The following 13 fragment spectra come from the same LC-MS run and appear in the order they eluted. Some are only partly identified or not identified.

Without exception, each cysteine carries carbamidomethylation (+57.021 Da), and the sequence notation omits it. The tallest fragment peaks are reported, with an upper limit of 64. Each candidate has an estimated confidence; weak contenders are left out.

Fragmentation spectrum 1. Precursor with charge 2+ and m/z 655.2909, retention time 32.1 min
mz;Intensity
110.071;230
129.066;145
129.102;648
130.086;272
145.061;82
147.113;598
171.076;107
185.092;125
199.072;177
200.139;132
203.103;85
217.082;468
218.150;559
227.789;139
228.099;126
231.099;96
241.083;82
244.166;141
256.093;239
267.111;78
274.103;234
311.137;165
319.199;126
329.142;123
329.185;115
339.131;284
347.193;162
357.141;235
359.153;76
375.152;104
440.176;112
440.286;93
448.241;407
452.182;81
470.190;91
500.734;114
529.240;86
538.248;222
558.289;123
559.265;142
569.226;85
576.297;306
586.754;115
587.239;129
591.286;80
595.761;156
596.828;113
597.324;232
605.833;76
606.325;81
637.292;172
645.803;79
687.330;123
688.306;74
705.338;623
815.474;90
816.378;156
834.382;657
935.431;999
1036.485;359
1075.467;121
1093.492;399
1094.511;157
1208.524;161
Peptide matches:
1. TN(deam)GTTEEQTEAK: firm, 99%
Explained intensity: 71%
Peak labels: 129.102 (y1-H2O), 130.086 (y1-NH3), 147.113 (y1), 185.092 (internal TT-H2O), 199.072 (b2-H2O), 200.139 (y2-H2O), 203.103 (internal TT), 217.082 (b2), 218.150 (y2), 231.099 (internal TE), 256.093 (b3-H2O), 274.103 (b3), 329.185 (y3-H2O), 347.193 (y3), 357.141 (b4-H2O), 375.152 (b4), 448.241 (y4), 538.248 (y10-H2O^2), 558.289 (y5-H2O), 559.265 (y5-NH3), 576.297 (y5), 587.239 (b6-H2O), 595.761 (y11-H2O^2), 687.330 (y6-H2O), 688.306 (y6-NH3), 705.338 (y6), 816.378 (y7-H2O), 834.382 (y7), 935.431 (y8), 1036.485 (y9), 1093.492 (y10), 1208.524 (y11)

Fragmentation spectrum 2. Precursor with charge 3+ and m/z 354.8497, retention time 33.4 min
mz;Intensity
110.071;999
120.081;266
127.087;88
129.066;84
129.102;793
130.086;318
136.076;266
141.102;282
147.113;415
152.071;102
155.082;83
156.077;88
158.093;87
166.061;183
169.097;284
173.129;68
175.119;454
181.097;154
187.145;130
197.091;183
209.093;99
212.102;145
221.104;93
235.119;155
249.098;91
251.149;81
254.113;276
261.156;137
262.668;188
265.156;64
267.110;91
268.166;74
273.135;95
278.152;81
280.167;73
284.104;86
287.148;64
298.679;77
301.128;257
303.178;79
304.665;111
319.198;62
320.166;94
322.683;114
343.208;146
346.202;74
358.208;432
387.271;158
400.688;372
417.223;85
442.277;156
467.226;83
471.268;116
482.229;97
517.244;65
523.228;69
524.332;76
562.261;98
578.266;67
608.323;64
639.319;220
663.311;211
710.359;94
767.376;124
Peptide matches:
1. VN(-nh3)VGAGSHPNK: fair, 75%
Peak labels: 110.071 (imm. H), 129.102 (y1-H2O), 130.086 (y1-NH3), 147.113 (y1), 169.097 (a2), 197.091 (b2), 254.113 (internal N(-nh3)VG), 261.156 (y2), 268.166 (a3), 278.152 (b3-H2O), 320.166 (y6^2), 358.208 (y3), 482.229 (y10^2), 639.319 (y6), 710.359 (y7), 767.376 (y8)

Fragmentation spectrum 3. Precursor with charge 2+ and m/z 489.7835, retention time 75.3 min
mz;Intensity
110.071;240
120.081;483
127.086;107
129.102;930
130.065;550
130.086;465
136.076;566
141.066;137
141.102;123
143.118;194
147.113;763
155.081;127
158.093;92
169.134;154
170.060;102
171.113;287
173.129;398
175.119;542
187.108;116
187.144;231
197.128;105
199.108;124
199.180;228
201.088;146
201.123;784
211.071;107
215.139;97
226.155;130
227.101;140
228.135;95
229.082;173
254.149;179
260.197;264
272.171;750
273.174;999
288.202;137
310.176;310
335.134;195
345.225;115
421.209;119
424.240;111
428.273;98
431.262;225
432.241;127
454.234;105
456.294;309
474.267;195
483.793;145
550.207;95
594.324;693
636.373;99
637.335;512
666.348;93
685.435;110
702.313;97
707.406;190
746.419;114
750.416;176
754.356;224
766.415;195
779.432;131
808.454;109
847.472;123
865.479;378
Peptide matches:
1. IGTIYGNLK: firm, 99%
Explained intensity: 34%
Peak labels: 129.102 (y1-H2O), 130.086 (y1-NH3), 136.076 (imm. Y), 143.118 (a2), 147.113 (y1), 171.113 (b2), 254.149 (b3-H2O), 260.197 (y2), 335.134 (internal YGN), 424.240 (y8-H2O^2), 431.262 (y4), 594.324 (y5), 707.406 (y6), 808.454 (y7), 847.472 (y8-H2O), 865.479 (y8)

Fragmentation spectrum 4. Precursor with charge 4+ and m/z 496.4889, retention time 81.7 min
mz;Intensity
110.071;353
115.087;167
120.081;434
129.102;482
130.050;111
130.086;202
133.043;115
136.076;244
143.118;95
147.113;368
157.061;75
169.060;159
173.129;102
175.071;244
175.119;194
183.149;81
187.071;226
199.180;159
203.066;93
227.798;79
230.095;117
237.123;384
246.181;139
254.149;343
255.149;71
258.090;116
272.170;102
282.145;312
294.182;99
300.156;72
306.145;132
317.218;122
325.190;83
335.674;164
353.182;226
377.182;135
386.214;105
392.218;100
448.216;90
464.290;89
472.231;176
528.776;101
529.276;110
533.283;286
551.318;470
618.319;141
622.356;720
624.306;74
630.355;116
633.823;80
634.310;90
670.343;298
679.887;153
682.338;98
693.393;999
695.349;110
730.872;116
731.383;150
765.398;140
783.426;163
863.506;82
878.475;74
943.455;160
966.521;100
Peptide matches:
1. TYPCPPHFNHLGSDLAR with an M+1 precursor: fair, 70%
Peak labels: 110.071 (imm. H), 120.081 (imm. F), 133.043 (imm. C(cam)), 136.076 (imm. Y), 175.119 (y1), 237.123 (a2), 618.319 (y6), 633.823 (y11^2), 682.338 (y12^2), 730.872 (y13^2)

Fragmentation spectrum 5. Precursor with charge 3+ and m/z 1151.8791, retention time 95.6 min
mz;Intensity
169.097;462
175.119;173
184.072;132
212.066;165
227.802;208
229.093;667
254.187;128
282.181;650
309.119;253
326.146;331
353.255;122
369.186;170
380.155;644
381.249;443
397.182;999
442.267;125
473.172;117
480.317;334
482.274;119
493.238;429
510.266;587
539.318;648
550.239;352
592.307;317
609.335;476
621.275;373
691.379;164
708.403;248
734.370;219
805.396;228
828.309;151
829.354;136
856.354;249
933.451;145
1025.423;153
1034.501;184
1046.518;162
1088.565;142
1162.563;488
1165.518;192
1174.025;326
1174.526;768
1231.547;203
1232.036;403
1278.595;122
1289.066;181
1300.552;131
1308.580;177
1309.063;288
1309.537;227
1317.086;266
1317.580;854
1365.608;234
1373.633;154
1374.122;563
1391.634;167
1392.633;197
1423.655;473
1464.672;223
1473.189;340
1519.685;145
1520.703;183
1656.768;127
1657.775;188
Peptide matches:
1. NNPAIVVIGNN(deam)GQINYDHQNDGATQALASCQR: fair, 70%
2. NNPAIVVIGNNGQIN(deam)YDHQNDGATQALASCQR: speculative, 20%
3. NNPAIVVIGNNGQ(deam)INYDHQNDGATQALASCQR: speculative, 5%
The site of the modification is ambiguous.
Peak labels (top candidate): 169.097 (internal PA), 175.119 (y1), 212.066 (b2-NH3), 229.093 (b2), 282.181 (internal PAI), 309.119 (b3-NH3), 326.146 (b3), 369.186 (a4), 380.155 (b4-NH3), 381.249 (internal PAIV), 397.182 (b4), 480.317 (internal PAIVV), 482.274 (a5), 493.238 (b5-NH3), 510.266 (b5), 550.239 (y4), 592.307 (b6-NH3), 609.335 (b6), 621.275 (y5), 691.379 (b7-NH3), 708.403 (b7), 805.396 (y7), 933.451 (y8), 1034.501 (y9), 1162.563 (y11), 1165.518 (y21-NH3^2), 1174.025 (y21^2), 1174.526 (y21^2 isotope), 1231.547 (y22^2), 1391.634 (y13), 1392.633 (y13 isotope), 1519.685 (y14), 1520.703 (y28-NH3^2)

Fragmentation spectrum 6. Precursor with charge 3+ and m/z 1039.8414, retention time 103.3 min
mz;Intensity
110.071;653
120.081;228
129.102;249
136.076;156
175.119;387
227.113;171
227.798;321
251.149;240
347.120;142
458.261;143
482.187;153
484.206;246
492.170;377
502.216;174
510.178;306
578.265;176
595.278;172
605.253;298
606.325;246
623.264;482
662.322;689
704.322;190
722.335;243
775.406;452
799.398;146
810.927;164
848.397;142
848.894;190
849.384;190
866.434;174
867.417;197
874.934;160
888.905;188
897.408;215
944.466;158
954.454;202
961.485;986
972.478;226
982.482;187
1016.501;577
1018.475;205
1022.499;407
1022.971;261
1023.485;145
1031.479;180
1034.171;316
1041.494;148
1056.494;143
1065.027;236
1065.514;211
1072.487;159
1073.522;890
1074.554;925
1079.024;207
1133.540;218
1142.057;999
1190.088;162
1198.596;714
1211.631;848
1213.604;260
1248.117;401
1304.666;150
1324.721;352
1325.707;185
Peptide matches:
1. SGDSYLVLHNGPEEASHLHLWIGQQSSR: firm, 99%
Explained intensity: 73%
Peak labels: 110.071 (imm. H), 136.076 (imm. Y), 175.119 (y1), 251.149 (internal LH), 347.120 (b4), 482.187 (a5), 492.170 (b5-H2O), 510.178 (b5), 605.253 (b6-H2O), 606.325 (y10^2), 623.264 (b6), 662.322 (y6), 704.322 (b7-H2O), 722.335 (b7), 775.406 (y7), 866.434 (y15-NH3^2), 874.934 (y15^2), 888.905 (b17-NH3^2), 897.408 (b17^2), 944.466 (y8-NH3), 954.454 (b9-H2O), 961.485 (y8), 972.478 (b9), 1016.501 (y18^2), 1034.171 (p-NH3^3), 1065.027 (y19-NH3^2), 1073.522 (y19^2), 1074.554 (y9), 1079.024 (b20^2), 1133.540 (y20-NH3^2), 1142.057 (y20^2), 1190.088 (y21-NH3^2), 1198.596 (y21^2), 1211.631 (y10), 1248.117 (y22^2), 1304.666 (y23^2), 1324.721 (y11)

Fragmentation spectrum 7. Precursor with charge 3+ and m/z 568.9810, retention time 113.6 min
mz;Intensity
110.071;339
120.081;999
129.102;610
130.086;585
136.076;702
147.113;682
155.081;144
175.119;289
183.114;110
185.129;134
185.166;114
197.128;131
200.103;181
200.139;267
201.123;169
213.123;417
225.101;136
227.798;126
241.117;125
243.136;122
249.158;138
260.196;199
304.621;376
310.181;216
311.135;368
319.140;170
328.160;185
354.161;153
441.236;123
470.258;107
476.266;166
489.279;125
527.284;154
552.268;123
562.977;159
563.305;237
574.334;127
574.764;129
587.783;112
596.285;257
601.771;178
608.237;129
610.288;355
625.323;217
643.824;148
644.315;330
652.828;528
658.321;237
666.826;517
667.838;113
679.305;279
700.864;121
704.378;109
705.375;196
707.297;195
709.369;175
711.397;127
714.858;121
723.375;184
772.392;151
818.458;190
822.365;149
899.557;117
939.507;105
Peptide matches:
1. QAQIEVVPSASALIIK with a potassium ion in place of a proton (+37.956 Da); the site is not settled: tentative, 40%
Peak labels: 129.102 (y1-H2O), 130.086 (y1-NH3), 147.113 (y1), 200.103 (b2), 260.196 (y2), 311.135 (b3-NH3), 328.160 (b3), 562.977 (p-H2O^3), 563.305 (p-NH3^3), 608.237 (b5), 899.557 (y9)

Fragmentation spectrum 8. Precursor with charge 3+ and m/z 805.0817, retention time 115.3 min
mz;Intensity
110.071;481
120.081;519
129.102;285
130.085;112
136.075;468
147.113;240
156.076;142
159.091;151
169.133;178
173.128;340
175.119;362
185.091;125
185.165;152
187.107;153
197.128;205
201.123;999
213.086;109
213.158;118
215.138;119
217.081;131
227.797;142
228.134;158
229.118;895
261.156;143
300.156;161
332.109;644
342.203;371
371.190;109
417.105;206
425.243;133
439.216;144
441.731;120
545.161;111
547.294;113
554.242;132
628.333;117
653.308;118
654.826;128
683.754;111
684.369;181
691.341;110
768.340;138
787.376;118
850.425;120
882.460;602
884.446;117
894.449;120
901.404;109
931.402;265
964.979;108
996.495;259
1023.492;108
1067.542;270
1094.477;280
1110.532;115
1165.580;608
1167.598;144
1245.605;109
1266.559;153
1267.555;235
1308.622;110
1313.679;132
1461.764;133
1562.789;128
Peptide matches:
1. LDLAASAAHTFFVANPTHLQMR with an M+2 precursor: firm, 99%
Explained intensity: 42%
Peak labels: 110.071 (imm. H), 120.081 (imm. F), 175.119 (y1), 201.123 (a2), 229.118 (b2), 300.156 (internal DLA), 342.203 (b3), 371.190 (internal DLAA), 441.731 (y7^2), 547.294 (y4), 684.369 (y5), 850.425 (b9), 882.460 (y7), 996.495 (y8), 1067.542 (y9), 1110.532 (b21-NH3^2), 1245.605 (b12), 1313.679 (y11)

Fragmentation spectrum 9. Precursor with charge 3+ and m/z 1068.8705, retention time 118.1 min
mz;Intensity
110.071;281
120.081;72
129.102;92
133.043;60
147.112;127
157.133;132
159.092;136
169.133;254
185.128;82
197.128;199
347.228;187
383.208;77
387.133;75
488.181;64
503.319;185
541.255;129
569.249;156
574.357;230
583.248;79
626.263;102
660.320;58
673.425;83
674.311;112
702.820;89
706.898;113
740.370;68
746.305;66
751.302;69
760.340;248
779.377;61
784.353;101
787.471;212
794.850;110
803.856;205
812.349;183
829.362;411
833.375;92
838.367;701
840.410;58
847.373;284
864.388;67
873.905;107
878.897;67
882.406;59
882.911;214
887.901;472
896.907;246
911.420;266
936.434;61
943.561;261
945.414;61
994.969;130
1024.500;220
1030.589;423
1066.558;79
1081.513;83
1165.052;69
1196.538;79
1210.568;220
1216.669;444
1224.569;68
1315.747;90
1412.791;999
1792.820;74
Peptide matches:
1. ALSCHGWVLGEHGDSSVPVWSGVNVAGVSLK: firm, 99%
Explained intensity: 80%
Peak labels: 110.071 (imm. H), 129.102 (y1-H2O), 133.043 (imm. C(cam)), 147.112 (y1), 157.133 (a2), 159.092 (imm. W), 169.133 (internal VP-CO), 185.128 (b2), 197.128 (internal VP), 347.228 (y3), 383.208 (internal PVW), 503.319 (y5), 541.255 (a5), 569.249 (b5), 574.357 (y6), 673.425 (y7), 674.311 (b12^2), 702.820 (b13^2), 706.898 (y14^2), 760.340 (b14^2), 784.353 (a7), 787.471 (y8), 794.850 (b15-H2O^2), 803.856 (b15^2), 812.349 (b7), 838.367 (b16-H2O^2), 847.373 (b16^2), 887.901 (b17-H2O^2), 896.907 (b17^2), 911.420 (b8), 936.434 (b18-H2O^2), 943.561 (y10), 994.969 (b19^2), 1024.500 (b9), 1030.589 (y11), 1210.568 (b11), 1216.669 (y12), 1315.747 (y13), 1412.791 (y14), 1792.820 (b17)

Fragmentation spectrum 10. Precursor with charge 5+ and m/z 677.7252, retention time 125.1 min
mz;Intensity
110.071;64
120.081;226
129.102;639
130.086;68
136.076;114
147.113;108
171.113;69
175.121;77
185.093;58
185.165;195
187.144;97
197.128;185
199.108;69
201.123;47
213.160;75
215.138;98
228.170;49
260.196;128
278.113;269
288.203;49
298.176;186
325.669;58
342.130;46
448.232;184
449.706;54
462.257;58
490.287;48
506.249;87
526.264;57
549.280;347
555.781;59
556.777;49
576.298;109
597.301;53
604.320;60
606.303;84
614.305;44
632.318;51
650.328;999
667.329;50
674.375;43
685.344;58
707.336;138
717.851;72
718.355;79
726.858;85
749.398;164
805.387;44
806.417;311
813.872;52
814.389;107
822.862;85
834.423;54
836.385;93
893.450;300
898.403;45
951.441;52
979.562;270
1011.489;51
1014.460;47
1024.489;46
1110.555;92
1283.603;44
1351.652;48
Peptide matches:
1. IVKPNGEKPDEFESGISQALLELEM(ox)NSDLK with a calcium ion in place of two protons (+37.947 Da); the site is not settled: speculative, 20%
2. IVKPNGEKP(ox)DEFESGISQALLELEMNSDLK + a calcium ion in place of two protons (+37.947 Da) (site open): speculative, 10%
3. IVKP(ox)NGEKPDEFESGISQALLELEMNSDLK plus a calcium ion in place of two protons (+37.947 Da), site not determined: speculative, 10%
The site of the modification is ambiguous.
Peak labels (top candidate): 120.081 (imm. F), 129.102 (y1-H2O), 130.086 (y1-NH3), 147.113 (y1), 185.165 (a2), 213.160 (b2), 260.196 (y2), 462.257 (y4), 576.298 (y5), 604.320 (b11^2), 805.387 (b15-H2O^2), 813.872 (y14-H2O^2), 814.389 (b15^2), 822.862 (y14^2), 951.441 (y17^2)

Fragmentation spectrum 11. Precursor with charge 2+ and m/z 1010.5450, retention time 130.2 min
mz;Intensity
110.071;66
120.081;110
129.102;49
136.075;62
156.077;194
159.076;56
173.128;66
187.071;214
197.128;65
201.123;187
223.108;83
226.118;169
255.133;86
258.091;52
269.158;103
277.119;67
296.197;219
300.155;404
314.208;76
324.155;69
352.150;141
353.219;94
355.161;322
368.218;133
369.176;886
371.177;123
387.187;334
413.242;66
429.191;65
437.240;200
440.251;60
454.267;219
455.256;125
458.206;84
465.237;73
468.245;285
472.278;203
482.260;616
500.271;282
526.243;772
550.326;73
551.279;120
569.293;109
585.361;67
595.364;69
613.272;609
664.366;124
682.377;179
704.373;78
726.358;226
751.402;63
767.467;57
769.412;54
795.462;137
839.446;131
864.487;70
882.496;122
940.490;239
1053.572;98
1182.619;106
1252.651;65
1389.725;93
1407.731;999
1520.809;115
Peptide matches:
1. GELSIIPQEITLLSPCLH: firm, 99%
Explained intensity: 76%
Peak labels: 110.071 (imm. H), 156.077 (y1), 159.076 (a2), 173.128 (internal LS-CO), 187.071 (b2), 201.123 (internal LS), 226.118 (internal PQ), 258.091 (internal PC), 269.158 (y2), 296.197 (internal LSI-H2O), 300.155 (b3), 314.208 (internal LSI), 355.161 (internal PQE), 369.176 (b4-H2O), 371.177 (internal PCL), 387.187 (b4), 429.191 (y3), 458.206 (internal LSPC), 468.245 (internal IPQE), 472.278 (a5), 482.260 (b5-H2O), 500.271 (b5), 526.243 (y4), 569.293 (internal PQEIT), 613.272 (y5), 682.377 (internal PQEITL), 704.373 (y12^2), 726.358 (y6), 839.446 (y7), 940.490 (y8), 1053.572 (y9), 1182.619 (y10), 1389.725 (y12-H2O), 1407.731 (y12), 1520.809 (y13)

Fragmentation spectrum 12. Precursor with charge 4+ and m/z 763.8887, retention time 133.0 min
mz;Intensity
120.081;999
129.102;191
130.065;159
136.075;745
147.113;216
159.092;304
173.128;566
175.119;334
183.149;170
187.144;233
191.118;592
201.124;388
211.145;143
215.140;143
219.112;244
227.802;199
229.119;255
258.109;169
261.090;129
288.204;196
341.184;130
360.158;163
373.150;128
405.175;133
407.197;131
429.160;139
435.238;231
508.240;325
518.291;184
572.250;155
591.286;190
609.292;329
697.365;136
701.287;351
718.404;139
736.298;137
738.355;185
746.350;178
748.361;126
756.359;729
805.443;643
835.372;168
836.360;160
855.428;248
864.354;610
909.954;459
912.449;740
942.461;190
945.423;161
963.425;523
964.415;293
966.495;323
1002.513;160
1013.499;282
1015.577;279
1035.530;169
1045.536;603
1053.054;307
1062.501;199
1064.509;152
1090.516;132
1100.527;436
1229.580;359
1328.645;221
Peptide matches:
1. AFADAMEVIPSTLAENAGLNPISTVTELR with a sodium ion in place of a proton (+21.982 Da) (unlocalised): tentative, 40%
Peak labels: 120.081 (imm. F), 175.119 (y1), 191.118 (a2), 219.112 (b2), 258.109 (internal ADA), 288.204 (y2), 360.158 (internal MEV), 405.175 (b4), 518.291 (y4), 718.404 (y6), 736.298 (b7), 805.443 (y7), 835.372 (b8), 1015.577 (y9), 1053.054 (y20^2), 1328.645 (b13-H2O)

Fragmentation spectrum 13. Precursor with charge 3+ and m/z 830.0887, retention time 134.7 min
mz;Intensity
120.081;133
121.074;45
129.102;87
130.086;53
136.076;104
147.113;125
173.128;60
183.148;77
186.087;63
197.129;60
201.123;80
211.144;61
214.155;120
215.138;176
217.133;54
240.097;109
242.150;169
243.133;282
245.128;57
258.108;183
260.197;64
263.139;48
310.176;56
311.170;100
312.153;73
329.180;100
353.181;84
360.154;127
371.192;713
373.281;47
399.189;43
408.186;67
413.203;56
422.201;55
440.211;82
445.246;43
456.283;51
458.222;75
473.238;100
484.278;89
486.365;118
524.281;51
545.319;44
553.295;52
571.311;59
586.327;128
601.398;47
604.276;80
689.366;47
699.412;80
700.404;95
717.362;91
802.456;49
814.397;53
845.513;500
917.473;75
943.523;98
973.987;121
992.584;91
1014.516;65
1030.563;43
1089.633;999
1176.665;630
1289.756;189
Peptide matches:
1. QGLSGVPILSEEELSLLDEFYK + a sodium ion in place of a proton (+21.982 Da) (site open): tentative, 40%
Peak labels: 120.081 (imm. F), 129.102 (y1-H2O), 130.086 (y1-NH3), 136.076 (imm. Y), 147.113 (y1), 186.087 (b2), 310.176 (y2), 399.189 (y6-NH3^2), 524.281 (b6-H2O), 814.397 (y6), 973.987 (y16^2), 1014.516 (y8)

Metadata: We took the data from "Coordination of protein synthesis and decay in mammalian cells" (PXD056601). The sample derives from Mus musculus. FASP digestion (TCEP reduction, iodoacetamide alkylation, trypsin/LysC), C18 StageTip desalting; nanoLC on 50 cm C18 column, 150 min gradient, Orbitrap Exploris 480, data-dependent HCD acquisition, label-free quantification. Proteins were proteolysed with trypsin. Data were collected with HCD fragmentation on Orbitrap Exploris 480.